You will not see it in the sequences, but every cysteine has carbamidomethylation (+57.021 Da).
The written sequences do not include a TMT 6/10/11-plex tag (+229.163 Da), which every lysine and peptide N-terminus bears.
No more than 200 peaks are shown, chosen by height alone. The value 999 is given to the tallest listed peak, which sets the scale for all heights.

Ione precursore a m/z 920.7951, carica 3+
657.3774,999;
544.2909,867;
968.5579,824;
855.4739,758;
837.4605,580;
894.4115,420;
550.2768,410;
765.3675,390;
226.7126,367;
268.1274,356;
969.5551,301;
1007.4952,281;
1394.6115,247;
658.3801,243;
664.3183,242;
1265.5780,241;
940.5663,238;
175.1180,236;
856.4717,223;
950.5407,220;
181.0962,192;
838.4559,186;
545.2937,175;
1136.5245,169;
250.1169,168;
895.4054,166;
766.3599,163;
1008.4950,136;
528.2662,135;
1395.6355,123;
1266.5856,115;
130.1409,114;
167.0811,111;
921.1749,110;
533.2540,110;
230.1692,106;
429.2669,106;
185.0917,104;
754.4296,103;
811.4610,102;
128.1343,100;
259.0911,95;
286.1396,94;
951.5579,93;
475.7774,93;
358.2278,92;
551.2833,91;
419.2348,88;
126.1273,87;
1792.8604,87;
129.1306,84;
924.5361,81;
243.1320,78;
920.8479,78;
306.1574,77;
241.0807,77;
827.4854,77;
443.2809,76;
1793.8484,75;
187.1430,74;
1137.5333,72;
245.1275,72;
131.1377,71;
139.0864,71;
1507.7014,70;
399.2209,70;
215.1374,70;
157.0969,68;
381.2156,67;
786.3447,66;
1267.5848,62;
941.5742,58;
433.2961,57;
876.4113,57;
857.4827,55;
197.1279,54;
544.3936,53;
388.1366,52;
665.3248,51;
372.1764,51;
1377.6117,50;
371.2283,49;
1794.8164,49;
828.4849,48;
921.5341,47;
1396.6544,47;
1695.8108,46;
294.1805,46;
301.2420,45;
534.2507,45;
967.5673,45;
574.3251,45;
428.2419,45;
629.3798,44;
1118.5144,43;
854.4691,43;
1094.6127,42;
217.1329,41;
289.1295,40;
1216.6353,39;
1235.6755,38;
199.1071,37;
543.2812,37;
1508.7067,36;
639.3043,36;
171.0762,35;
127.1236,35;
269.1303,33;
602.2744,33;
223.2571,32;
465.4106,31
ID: QADLPTIPSTLEEELETNPFMR (0.90)
Modifications: only the fixed ones | Molecular formula: C118[13C]4H195N28[15N]O41S | Calculated monoisotopic mass: 2759.3891 Da | Precursor error: -9.3 ppm | Explained intensity: 86%
Assigned peaks: 126.1273 reporter, 127.1236 reporter, 128.1343 reporter, 129.1306 reporter, 130.1409 reporter, 131.1377 reporter, 157.0969 int(PS-CO), 167.0811 int(PS-H2O), 175.1180 y1, 181.0962 int(PT-H2O), 185.0917 int(PS), 187.1430 int(TI-CO), 197.1279 int(TI-H2O), 199.1071 int(PT), 215.1374 int(TI), 217.1329 int(PF-CO), 230.1692 tag ion, 241.0807 int(EE-H2O), 243.1320 int(LE), 245.1275 int(PF), 259.0911 int(EE), 268.1274 int(PST-H2O), 269.1303 int(PST-H2O) iso1, 286.1396 int(PST), 289.1295 y2-NH3, 306.1574 y2, 358.2278 b1, 372.1764 int(LEE), 388.1366 int(EEE), 399.2209 int(TIPS), 429.2669 b2, 528.2662 int(PSTLE), 533.2540 y4-NH3, 534.2507 y4-NH3 iso1, 544.2909 b3, 545.2937 b3 iso1, 550.2768 y4, 551.2833 y4 iso1, 629.3798 a4, 657.3774 b4, 658.3801 b4 iso1, 664.3183 y5, 665.3248 y5 iso1, 754.4296 b5, 765.3675 y6, 766.3599 y6 iso1, 827.4854 a6, 828.4849 a6 iso1, 837.4605 b6-H2O, 838.4559 b6-H2O iso1, 855.4739 b6, 856.4717 b6 iso1, 857.4827 b6 iso2, 876.4113 y7-H2O, 894.4115 y7, 895.4054 y7 iso1, 940.5663 a7, 941.5742 a7 iso1, 950.5407 b7-H2O, 951.5579 b7-H2O iso1, 968.5579 b7, 969.5551 b7 iso1, 1007.4952 y8, 1008.4950 y8 iso1, 1118.5144 y9-H2O, 1136.5245 y9, 1137.5333 y9 iso1, 1235.6755 b10-H2O, 1265.5780 y10, 1266.5856 y10 iso1, 1267.5848 y10 iso2, 1377.6117 y11-NH3, 1394.6115 y11, 1395.6355 y11 iso1, 1396.6544 y11 iso2, 1507.7014 y12, 1508.7067 y12 iso1, 1792.8604 y15, 1793.8484 y15 iso1

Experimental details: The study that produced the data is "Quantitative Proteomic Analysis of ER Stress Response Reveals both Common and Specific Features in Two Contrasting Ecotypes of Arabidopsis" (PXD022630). The sample was sourced from Arabidopsis thaliana. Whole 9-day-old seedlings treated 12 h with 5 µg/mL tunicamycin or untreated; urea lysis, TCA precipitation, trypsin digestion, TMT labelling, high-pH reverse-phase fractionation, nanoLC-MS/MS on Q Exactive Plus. Conditions of this sample: material: whole seedlings. Protease: trypsin. The spectra were recorded with HCD fragmentation.